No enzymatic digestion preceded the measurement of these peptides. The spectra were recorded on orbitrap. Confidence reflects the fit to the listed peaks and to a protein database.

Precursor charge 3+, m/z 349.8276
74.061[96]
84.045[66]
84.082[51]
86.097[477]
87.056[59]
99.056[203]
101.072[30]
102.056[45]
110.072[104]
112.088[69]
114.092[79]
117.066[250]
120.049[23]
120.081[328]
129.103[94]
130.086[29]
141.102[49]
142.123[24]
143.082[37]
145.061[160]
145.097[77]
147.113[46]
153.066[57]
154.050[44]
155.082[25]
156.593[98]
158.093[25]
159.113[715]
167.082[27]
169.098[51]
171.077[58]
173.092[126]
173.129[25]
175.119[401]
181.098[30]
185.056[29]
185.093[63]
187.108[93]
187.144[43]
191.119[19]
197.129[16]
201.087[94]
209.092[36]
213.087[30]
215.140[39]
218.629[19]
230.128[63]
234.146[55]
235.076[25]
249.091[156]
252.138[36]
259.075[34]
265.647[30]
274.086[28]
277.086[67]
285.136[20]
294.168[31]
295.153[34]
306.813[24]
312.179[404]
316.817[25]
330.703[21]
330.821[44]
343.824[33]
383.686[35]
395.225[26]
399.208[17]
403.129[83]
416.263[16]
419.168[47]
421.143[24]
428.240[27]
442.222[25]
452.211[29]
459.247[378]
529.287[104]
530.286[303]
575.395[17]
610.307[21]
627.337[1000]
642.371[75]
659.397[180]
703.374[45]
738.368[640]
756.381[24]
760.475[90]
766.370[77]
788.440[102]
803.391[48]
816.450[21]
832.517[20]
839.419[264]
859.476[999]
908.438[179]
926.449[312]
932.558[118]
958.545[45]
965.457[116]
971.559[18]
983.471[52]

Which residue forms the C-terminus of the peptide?
R, arginine.

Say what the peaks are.
y1 +R = 175.119; y2 +H = 312.179; y2 2+ = 156.593; y3 +F = 459.247; y3 2+ = 230.128; y4 +A = 530.286; y4 2+ = 265.647; y5 +P = 627.337; y6 +E = 756.381; y7 2+ +M(+15.99) = 452.211; y8 3+ +S = 330.821; b2 +GS = 145.061; b4 +M(+15.99)E = 421.143; y1-NH3 = 158.093; y2-H2O = 294.168; y2-NH3 = 295.153; y3-NH3 = 442.222; y5-NH3 = 610.307; y6-H2O = 738.368; y7-CH4SO = 839.419; y8-CH4SO = 926.449; b3-H2O = 274.086; b4-H2O = 403.129; a2 = 117.066; precursor-H2O 3+ = 343.824; imm E-H2O = 84.045; imm E = 102.056; imm H = 110.072; imm R-NH3 = 112.088; imm F = 120.081

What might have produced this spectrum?
GSM(+15.99)EPAFHR
Conf.: 99%